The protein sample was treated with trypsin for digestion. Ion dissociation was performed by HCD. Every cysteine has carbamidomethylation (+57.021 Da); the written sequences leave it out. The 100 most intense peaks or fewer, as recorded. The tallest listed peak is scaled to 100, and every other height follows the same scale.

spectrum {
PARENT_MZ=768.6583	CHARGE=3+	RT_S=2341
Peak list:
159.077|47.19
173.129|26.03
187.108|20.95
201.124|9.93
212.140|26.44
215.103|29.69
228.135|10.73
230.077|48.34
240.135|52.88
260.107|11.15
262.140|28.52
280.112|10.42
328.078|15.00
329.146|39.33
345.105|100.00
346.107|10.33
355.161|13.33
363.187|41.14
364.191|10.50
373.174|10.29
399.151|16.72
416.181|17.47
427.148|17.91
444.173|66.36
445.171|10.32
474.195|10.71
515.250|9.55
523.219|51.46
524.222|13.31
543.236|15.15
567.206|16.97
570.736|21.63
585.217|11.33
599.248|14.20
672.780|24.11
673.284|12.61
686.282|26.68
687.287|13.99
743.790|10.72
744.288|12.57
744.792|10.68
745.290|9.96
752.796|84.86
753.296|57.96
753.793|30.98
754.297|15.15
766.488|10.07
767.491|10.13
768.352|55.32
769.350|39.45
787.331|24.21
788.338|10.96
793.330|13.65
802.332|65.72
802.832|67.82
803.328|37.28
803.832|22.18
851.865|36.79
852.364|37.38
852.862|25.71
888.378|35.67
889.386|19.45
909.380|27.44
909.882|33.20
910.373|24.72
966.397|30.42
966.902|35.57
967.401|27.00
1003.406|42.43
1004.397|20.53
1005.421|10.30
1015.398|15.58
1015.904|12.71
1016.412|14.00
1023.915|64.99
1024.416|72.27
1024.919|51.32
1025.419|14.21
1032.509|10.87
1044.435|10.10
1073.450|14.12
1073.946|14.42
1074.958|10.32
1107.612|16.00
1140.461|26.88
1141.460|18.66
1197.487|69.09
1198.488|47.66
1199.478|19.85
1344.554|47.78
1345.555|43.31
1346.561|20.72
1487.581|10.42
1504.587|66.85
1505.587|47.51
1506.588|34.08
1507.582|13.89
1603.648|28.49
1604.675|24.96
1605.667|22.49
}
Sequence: GTVDNDVVCFGHDTTYCTDK - very strong, 99%
Elemental formula: C95H142N26O37S2
Calculated monoisotopic mass: 2302.9471 Da
Explained intensity: 83%
Cleavages seen: 17 of 19
Observed mass: 2302.953 Da
Stretches of unproven order: G1-T2, D19-K20
Labelled peaks: {"345.105": "int. DND", "752.796": "y12++", "1024.416": "y17++ iso1", "1197.487": "y10", "802.832": "y13++ iso1", "1504.587": "y12", "444.173": "int. VDND", "802.332": "y13++", "1023.915": "y17++", "753.296": "y12++ iso1", "240.135": "b3-H2O", "523.219": "y4", "1024.919": "y17++ iso2", "230.077": "int. DN", "1344.554": "y11", "1198.488": "y10 iso1", "1505.587": "y12 iso1", "159.077": "b2", "1345.555": "y11 iso1", "1003.406": "y8", "363.187": "y3", "329.146": "int. VDN", "852.364": "y14++ iso1", "803.328": "y13++ iso2", "851.865": "y14++", "888.378": "y7", "966.902": "y16++ iso1", "1506.588": "y12 iso2", "909.882": "y15++ iso1", "753.793": "y12++ iso2", "966.397": "y16++", "215.103": "int. VD", "262.140": "y2", "1603.648": "y13", "909.380": "y15++", "967.401": "y16++ iso2", "1140.461": "y9", "686.282": "y5", "173.129": "int. TV-CO", "852.862": "y14++ iso2", "787.331": "y6", "672.780": "y11++", "803.832": "y13++ iso3", "570.736": "y9++", "187.108": "int. VD-CO", "1346.561": "y11 iso2", "889.386": "y7 iso1", "1141.460": "y9 iso1", "1015.398": "y17-NH3++", "754.297": "y12++ iso3", "1073.946": "y18++ iso1", "1025.419": "y17++ iso3", "599.248": "y10++", "1073.450": "y18++", "1016.412": "y17-NH3++ iso2", "687.287": "y5 iso1", "1507.582": "y12 iso3", "793.330": "y13-H2O++", "355.161": "b4-H2O", "524.222": "y4 iso1", "1015.904": "y17-NH3++ iso1", "673.284": "y11++ iso1", "744.288": "y12-NH3++", "585.217": "b6-NH3", "260.107": "int. VC", "788.338": "y6 iso1", "743.790": "y12-H2O++", "744.792": "y12-NH3++ iso1", "364.191": "y3 iso1", "346.107": "int. DND iso1", "373.174": "b4", "745.290": "y12-NH3++ iso2", "201.124": "int. TV"}